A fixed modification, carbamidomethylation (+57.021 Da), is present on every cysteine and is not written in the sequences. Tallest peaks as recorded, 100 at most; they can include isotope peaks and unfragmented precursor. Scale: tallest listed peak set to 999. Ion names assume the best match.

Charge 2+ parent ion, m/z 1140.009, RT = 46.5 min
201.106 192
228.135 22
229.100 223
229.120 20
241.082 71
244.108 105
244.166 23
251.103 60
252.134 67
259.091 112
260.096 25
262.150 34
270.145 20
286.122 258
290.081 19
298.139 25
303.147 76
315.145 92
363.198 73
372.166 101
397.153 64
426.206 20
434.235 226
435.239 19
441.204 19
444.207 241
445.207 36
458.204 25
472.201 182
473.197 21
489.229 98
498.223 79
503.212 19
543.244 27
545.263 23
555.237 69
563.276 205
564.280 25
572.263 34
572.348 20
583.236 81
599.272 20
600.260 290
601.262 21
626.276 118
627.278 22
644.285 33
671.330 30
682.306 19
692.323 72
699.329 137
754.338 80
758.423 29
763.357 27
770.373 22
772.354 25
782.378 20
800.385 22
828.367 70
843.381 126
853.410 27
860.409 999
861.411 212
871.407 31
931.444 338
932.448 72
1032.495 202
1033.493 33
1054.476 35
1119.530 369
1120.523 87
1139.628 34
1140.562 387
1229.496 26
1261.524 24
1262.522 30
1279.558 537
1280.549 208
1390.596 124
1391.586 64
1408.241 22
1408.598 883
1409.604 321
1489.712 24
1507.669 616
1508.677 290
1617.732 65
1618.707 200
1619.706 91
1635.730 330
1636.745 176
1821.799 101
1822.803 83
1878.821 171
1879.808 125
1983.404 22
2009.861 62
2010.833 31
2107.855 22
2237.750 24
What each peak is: 860.409 is y8+; 1408.598 is y13+; 1507.669 is y14+; 1279.558 is y12+; 1119.530 is y11+; 931.444 is y9+; 1635.730 is y15+; 1409.604 is y13+ 13C; 600.260 is internal-PMGWQ; 1508.677 is y14+ 13C; 286.122 is internal-PMG; 434.235 is y4+; 229.100 is internal-PM; 861.411 is y8+ 13C; 563.276 is y5+; 1032.495 is y10+; 1618.707 is y15-NH3+; 201.106 is internal-PM-CO; 472.201 is internal-PMGW; 1636.745 is y15+ 13C; 1878.821 is y17+; 699.329 is internal-PMGWQV; 843.381 is y8-NH3+; 1879.808 is y17+ 13C; 1390.596 is y13-H2O+; 626.276 is b6-H2O+; 259.091 is internal-EE; 244.108 is internal-GW; 1821.799 is y16+; 372.166 is internal-GWQ; 315.145 is internal-WQ; 1619.706 is y15-NH3+ 13C; 1822.803 is y16+ 13C; 754.338 is y14++; 363.198 is y3+; 932.448 is y9+ 13C; 692.323 is y6+; 241.082 is internal-EE-H2O; 252.134 is b3-H2O+; 1617.732 is y15-H2O+; 2009.861 is y18+; 262.150 is y2+; 644.285 is b6+; 1033.493 is y10+ 13C; 871.407 is b8+; 1262.522 is y12-NH3+; 853.410 is b8-H2O+; 763.357 is y7+; 1229.496 is b11-H2O+; 458.204 is b5+; 772.354 is b7+; 260.096 is internal-EE 13C; 298.139 is internal-PAE; 564.280 is y5+ 13C; 545.263 is y5-H2O+; 228.135 is internal-QV; 627.278 is b6-H2O+ 13C; 601.262 is internal-PMGWQ 13C; 270.145 is b3+; 229.120 is internal-VE; 435.239 is y4+ 13C; 290.081 is internal-EC
Sequence: ATPMGWQVECSTAPAEEATSR - 0.99
Molecular formula: C94H147N27O35S2
Theoretical neutral mass: 2277.9994 Da
Explained intensity: 81%
Bonds covered: 17 of 20
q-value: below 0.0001
Protein match: Calpain-like cysteine peptidase (LMXM_31_2010, E9B2Y1)
Residues: 89-109
Neutral mass: 2278.003 Da
Order taken from the database: A1-P3, S20-R21

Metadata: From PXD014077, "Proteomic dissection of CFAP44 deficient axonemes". Organism: Leishmania mexicana MHOM/GT/2001/U1103. The study asks how loss of the axonemal protein CFAP44 changes the protein composition of the Leishmania mexicana flagellar axoneme. Flagellar skeletons were purified from CFAP44 knockout promastigotes and the parental Cas9 T7 line and compared by label-free quantitative proteomics. Proteolysis was carried out with trypsin. Acquisition: HCD on Q Exactive.